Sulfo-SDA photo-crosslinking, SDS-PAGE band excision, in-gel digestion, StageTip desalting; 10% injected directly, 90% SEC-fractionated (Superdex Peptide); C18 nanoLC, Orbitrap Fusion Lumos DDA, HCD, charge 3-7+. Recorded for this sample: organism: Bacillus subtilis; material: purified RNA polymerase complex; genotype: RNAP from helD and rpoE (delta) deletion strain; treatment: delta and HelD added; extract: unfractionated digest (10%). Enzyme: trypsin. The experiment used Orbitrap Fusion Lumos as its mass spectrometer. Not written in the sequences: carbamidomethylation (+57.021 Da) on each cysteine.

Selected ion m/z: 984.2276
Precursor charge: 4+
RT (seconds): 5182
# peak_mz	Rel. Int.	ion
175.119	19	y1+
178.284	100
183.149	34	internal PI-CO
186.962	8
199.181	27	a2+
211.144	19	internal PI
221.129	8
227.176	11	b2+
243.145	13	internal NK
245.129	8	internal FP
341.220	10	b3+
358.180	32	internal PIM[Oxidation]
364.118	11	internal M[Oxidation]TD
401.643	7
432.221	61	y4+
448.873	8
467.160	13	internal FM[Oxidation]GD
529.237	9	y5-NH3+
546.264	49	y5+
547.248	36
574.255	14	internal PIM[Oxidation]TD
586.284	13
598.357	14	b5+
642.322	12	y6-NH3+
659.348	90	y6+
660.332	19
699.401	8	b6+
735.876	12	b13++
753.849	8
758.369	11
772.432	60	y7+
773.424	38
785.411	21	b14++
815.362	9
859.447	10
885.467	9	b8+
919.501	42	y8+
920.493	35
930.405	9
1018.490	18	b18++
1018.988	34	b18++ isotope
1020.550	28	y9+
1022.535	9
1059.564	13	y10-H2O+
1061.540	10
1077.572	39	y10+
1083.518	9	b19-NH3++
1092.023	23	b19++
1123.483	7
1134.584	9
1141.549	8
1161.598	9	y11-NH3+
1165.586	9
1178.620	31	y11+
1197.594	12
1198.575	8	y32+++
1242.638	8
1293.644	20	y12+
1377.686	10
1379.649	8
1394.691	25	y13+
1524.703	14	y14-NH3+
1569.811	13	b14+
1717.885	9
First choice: LINKETGEVKDQDVFM[Oxidation]GDFPIM[Oxidation]TDTGTFIINGAER (0.99)
PTMs: oxidation on M16 and oxidation on M22 | Monoisotopic mass: 3932.8812 Da | Explained intensity: 68% | Bond coverage: 20 of 34 | Observed mass: 3932.881 Da | Order taken from the database: K4-E5, G7-E8, V9-D13, F15-D18, P20-M22, G32-E34